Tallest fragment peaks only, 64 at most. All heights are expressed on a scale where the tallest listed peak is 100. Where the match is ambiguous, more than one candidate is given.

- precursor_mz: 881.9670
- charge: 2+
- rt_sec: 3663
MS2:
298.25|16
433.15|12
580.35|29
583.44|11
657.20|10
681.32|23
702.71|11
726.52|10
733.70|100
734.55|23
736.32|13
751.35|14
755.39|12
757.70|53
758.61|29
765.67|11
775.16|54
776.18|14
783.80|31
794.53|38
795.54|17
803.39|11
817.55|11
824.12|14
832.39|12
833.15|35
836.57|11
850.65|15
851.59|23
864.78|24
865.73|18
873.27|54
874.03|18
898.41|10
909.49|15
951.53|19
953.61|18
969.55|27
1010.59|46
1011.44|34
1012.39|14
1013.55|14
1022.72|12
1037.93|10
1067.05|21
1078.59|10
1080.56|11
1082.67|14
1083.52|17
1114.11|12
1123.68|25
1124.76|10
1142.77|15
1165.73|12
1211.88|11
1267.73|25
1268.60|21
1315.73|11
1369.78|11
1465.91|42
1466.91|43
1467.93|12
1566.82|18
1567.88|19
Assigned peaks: y14^2+ = 733.70; y15-18^2+ = 775.16; prec-18^2+ = 873.27; y9 = 1010.59; y14 isotope = 1466.91; y14 = 1465.91; y7 = 794.53; y9 isotope = 1011.44; y15^2+ = 783.80; y5 = 580.35; b10 = 969.55; y12 = 1267.73; y10 = 1123.68; y6 = 681.32; y12 isotope = 1268.60; y15 isotope = 1567.88; b10-18 = 951.53; y15 = 1566.82; y7 isotope = 795.54; b3 = 298.25; y8 = 909.49; b11 = 1082.67; b12-18 = 1165.73; b9-18 = 836.57; y10 isotope = 1124.76
Assignment: VPTPTGSLTDLTFQASK
Assignment confidence: confident, 99%
Calculated monoisotopic mass: 1761.9149 Da; Error: +2.6 ppm; Matched intensity: 55%; From protein: Glyceraldehyde-3-phosphate dehydrogenase (H641_06730, U1EWK7); Position in protein: 235-251; Species: Cutibacterium granulosum; Residues whose order the peaks leave open: V1-P2, P4-T5, G6-S7, F13-K17

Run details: The specimen is from Cutibacterium granulosum DSM 20700. Digested with trypsin. MS/MS on Orbitrap Fusion Lumos, fragmentation by CID. Fragments were measured at unit resolution, so match them within 0.5 m/z.